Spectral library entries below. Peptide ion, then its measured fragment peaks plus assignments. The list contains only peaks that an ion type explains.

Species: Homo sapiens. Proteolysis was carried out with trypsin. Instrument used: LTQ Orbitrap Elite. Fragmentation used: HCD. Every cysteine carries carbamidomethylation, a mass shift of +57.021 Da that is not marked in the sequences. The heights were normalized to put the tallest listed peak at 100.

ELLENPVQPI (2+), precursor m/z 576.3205
132.102   5 (y1); 169.133   8 (PV-CO internal); 197.127   10 (PV internal); 215.140   12 (a2); 226.082   3 (EN-H2O internal); 229.155   100 (y2)
243.133   17 (b2); 244.092   5 (EN internal); 311.172   5 (NPV internal); 325.186   15 (PVQ internal); 338.205   6 (b3-H2O); 356.218   5 (b3)
357.175   9 (LEN internal); 440.211   3 (ENPV internal); 567.314   3 (precursor-H2O++); 582.283   3 (b5-NH3); 599.297   11 (b5); 696.356   6 (b6)
778.387   3 (b7-NH3); 795.421   2 (b7)
Chance of being right: 99%

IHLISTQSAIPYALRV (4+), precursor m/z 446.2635
131.081   3 (SA-CO internal); 136.076   30 (Imm-Y); 157.133   6 (AI-CO internal); 159.077   6 (SA internal); 185.127   2 (AI internal); 198.087   5 (QS-H2O internal)
216.097   4 (QS internal); 223.155   4 (a2); 230.113   3 (TQ internal); 233.128   17 (PY-CO internal); 251.150   47 (b2); 257.161   6 (y2-NH3)
261.124   7 (PY internal); 269.123   5 (QSA-H2O internal); 272.160   2 (SAI internal); 274.187   5 (y2); 287.134   5 (QSA internal); 332.160   5 (PYA internal)
341.229   3 (ALR internal); 346.224   3 (b3-H2O); 359.716   38 (y6++); 364.234   52 (b3); 387.271   29 (y3); 431.743   10 (b8-H2O++)
440.744   4 (b8++); 449.323   4 (a4); 451.264   2 (HLIS internal); 458.309   85 (y4); 467.260   6 (b9-H2O++); 477.319   25 (b4)
546.337   17 (b5-H2O); 550.319   2 (y10-H2O++); 550.820   2 (y10-H2O++ isotope); 564.351   9 (b5); 601.349   3 (PYALR internal); 621.371   51 (y5)
647.390   7 (b6-H2O); 665.393   5 (b6); 701.396   4 (y6-NH3); 718.424   100 (y6); 793.450   4 (b7); 831.500   5 (y7)
862.481   6 (b8-H2O); 880.488   4 (b8); 902.540   3 (y8); 933.509   8 (b9-H2O); 951.523   7 (b9); 989.571   4 (y9)
1046.609   2 (b10-H2O)
Chance of being right: 99%

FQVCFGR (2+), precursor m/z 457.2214
120.081   100 (Imm-F); 175.119   7 (y1); 232.141   4 (y2); 259.107   9 (b2-NH3); 276.133   17 (b2); 379.208   7 (y3)
522.215   5 (y4-NH3); 539.237   30 (y4); 638.307   78 (y5); 749.342   22 (y6-NH3); 766.367   12 (y6)
Chance of being right: 99%

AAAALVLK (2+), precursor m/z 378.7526
129.102   14 (y1-H2O); 130.086   7 (y1-NH3); 143.081   100 (b2); 147.113   24 (y1); 157.133   4 (AL-CO internal); 185.129   10 (AL internal)
185.165   9 (LV-CO internal); 213.159   8 (LV internal); 214.119   23 (b3); 242.186   8 (y2-H2O); 256.165   57 (AAL internal); 260.197   50 (y2)
284.197   16 (ALV internal); 285.155   4 (b4); 341.252   2 (y3-H2O); 355.234   37 (AALV internal); 359.265   24 (y3); 397.279   4 (ALVL internal)
469.313   1 (a6); 472.348   26 (y4); 497.309   1 (b6); 543.386   48 (y5); 614.423   95 (y6); 685.461   28 (y7)
Chance of being right: 99%

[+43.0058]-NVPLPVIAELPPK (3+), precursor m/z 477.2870
147.112   10 (y1); 158.056   67 (b1); 169.133   39 (VP-CO internal); 183.149   51 (PL-CO internal); 197.128   28 (VP internal); 211.144   20 (PL internal)
244.165   22 (y2); 257.123   13 (b2); 310.211   16 (VPL internal); 314.173   9 (IAE internal); 337.149   7 (b3-NH3); 341.218   100 (y3)
354.176   8 (b3); 381.247   8 (PVIA internal); 407.262   19 (VPLP internal); 450.234   17 (b4-NH3); 454.302   19 (y4); 467.258   7 (b4)
482.297   14 (y9++); 510.288   15 (PVIAE internal); 654.381   35 (y6); 767.460   26 (y7); 963.580   21 (y9)
Chance of being right: 85%

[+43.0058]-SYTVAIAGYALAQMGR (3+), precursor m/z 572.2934
131.046   11 (b1); 136.075   100 (Imm-Y); 157.133   19 (AI-CO internal); 175.119   11 (y1); 185.128   12 (AI internal); 276.098   17 (b2-H2O)
292.129   16 (AGY internal); 294.106   10 (b2); 363.176   11 (y3); 377.141   24 (b3-H2O); 395.154   12 (b3); 476.211   11 (b4-H2O)
491.235   33 (y4); 562.277   78 (y5); 675.362   45 (y6); 746.396   29 (y7); 909.458   17 (y8); 966.485   28 (y9)
1037.512   35 (y10)
Chance of being right: 85%